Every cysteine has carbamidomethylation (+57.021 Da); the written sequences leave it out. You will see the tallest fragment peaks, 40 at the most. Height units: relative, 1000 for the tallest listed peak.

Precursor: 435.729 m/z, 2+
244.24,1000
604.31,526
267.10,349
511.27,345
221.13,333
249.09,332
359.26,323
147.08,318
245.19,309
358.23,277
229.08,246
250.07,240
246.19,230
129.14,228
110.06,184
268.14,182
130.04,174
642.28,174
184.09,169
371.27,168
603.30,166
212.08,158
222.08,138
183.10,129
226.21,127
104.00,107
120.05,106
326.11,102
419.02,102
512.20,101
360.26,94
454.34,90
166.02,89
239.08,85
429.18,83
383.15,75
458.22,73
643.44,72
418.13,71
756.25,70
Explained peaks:
147.08  y1 +K
244.24  y2 +P
454.34  y4 +PI
511.27  y5 +G
642.28  y6 +M
756.25  y7 +N
229.08  b2 +NN
129.14  y1-H2O
226.21  y2-H2O
212.08  b2-NH3
104.00  immonium M
512.20  y5 iso1
643.44  y6 iso1
Interpretation: NNMGPIPK (confidence 99%)
PTMs: none
Matched intensity: 37%
Bond coverage: 6 of 7
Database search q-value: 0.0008
Protein match: Transcriptional repressor NF-X1 (NFX1, Q12986)
Species: Homo sapiens
Neutral mass: 869.443 Da

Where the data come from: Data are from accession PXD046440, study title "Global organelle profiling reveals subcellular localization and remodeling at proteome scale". The study covers Homo sapiens and Human coronavirus OC43. Native immunoprecipitation of endogenously tagged proteins from HEK293 cells, on-bead tryptic digestion; reverse-phase nanoLC (EasyNano 1200) coupled to Orbitrap Fusion Lumos. Proteolysis was carried out with trypsin. Spectra were recorded on Orbitrap Fusion Lumos using HCD fragmentation. Fragment masses are of low resolution, good to about 0.5 m/z.